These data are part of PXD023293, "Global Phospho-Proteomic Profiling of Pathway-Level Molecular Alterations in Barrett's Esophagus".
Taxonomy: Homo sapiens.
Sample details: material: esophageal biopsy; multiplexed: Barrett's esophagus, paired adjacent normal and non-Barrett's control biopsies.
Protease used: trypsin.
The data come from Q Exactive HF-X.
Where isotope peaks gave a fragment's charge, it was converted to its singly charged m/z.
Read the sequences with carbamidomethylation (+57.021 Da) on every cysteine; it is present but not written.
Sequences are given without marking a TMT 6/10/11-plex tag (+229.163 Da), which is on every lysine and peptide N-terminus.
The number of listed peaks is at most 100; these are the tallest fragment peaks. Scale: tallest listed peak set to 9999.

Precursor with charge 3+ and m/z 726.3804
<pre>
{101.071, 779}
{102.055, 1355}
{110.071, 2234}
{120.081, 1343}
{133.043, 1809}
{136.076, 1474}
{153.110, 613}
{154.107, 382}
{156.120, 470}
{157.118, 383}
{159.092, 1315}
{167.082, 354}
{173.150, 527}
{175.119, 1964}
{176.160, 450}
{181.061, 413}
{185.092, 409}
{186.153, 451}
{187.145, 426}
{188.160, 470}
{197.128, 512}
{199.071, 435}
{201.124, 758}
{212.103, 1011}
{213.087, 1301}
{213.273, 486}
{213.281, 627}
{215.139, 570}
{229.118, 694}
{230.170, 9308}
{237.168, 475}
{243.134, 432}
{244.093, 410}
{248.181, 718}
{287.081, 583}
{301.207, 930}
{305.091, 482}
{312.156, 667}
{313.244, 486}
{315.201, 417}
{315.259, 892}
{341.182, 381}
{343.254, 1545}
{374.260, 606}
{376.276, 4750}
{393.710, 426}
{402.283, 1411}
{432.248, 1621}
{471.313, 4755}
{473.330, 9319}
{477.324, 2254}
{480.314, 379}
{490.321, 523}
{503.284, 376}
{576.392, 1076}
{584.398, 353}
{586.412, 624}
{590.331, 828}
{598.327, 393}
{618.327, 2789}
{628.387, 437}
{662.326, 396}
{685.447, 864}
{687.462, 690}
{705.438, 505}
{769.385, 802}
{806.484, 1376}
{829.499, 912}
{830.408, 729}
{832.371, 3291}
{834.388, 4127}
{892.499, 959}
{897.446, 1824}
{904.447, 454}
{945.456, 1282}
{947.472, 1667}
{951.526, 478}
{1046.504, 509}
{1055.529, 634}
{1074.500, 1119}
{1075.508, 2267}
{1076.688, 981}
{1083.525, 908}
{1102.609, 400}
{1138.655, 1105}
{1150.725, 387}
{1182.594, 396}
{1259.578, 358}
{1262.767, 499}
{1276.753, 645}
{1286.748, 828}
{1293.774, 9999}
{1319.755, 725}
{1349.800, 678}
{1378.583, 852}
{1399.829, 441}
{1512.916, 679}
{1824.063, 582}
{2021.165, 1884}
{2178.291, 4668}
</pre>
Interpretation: AMWPDGQQDITEVTK (90%)
Modified residues: only the fixed ones
Calculated mass: 2176.1240 Da
Error: -2.1 ppm
Share of listed intensity explained: 23%
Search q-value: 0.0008
Protein: Unconventional myosin-Ig (MYO1G, B0I1T2)
Taxon: Homo sapiens
Order taken from the database: P4-D5, G6-I10
What each peak is:
376.276 y1 +K
477.324 y2 +T
576.392 y3 +V
705.438 y4 +E
806.484 y5 +T
301.207 b1 +A
432.248 b2 +M
618.327 b3 +W
830.408 b5 +PD
590.331 a3
101.071 immonium Q
102.055 immonium E
159.092 immonium W
230.170 intact tag